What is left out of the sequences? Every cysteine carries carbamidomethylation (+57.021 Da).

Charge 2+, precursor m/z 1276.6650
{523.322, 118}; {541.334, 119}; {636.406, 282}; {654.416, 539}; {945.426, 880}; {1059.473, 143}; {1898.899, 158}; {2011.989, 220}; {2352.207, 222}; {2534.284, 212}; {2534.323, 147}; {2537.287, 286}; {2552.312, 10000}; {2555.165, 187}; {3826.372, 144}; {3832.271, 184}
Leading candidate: ISIGGLLPDSGVTLGLNPPLDGCMR [60%]
Observed mass: 2551.315 Da
Ions assigned:
- parent, 2552.31
- y8, 945.43
- b7, 654.42
- b7-H2O, 636.41
- y23, 2352.21
- y19, 2011.99
- y18, 1898.90
- y9, 1059.47
- b6, 541.33
- b6-H2O, 523.32

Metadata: Digest: trypsin. The mass spectrometer used for acquisition was timsTOF Pro.